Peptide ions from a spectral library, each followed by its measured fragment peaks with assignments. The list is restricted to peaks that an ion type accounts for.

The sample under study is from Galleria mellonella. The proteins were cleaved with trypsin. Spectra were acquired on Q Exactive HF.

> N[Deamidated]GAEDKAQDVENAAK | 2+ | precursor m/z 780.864
200.140  31 <y2-H2O>
201.124  13 <y2-NH3>
218.150  43 <y2>
244.093  43 <b3>
244.129  13 <DK internal>
272.160  39 <y3-NH3>
289.188  25 <y3>
373.136  29 <b4>
403.230  30 <y4>
465.695  26 <b9++>
470.152  11 <b5-H2O>
488.165  17 <b5>
532.279  26 <y5>
537.283  18 <y10++>
594.793  18 <y11++>
616.262  13 <b6>
627.772  35 <b12-H2O++>
631.348  28 <y6>
650.317  14 <y12-H2O++>
659.305  10 <y12++>
669.283  21 <b7-H2O>
672.293  18 <b13++>
687.293  37 <b7>
723.346  51 <y14++>
746.373  31 <y7>
771.855  20 <parent-H2O++>
772.351  54 <parent-NH3++>
815.354  21 <b8>
856.419  12 <y8-H2O>
857.403  20 <y8-NH3>
874.429  41 <y8>
912.372  10 <b9-H2O>
930.391  52 <b9>
945.467  100 <y9>
1029.454  14 <b10>
1073.556  34 <y10>
1158.487  22 <b11>
1188.586  20 <y11>
1343.564  18 <b13>
Assignment confidence: firm, 99%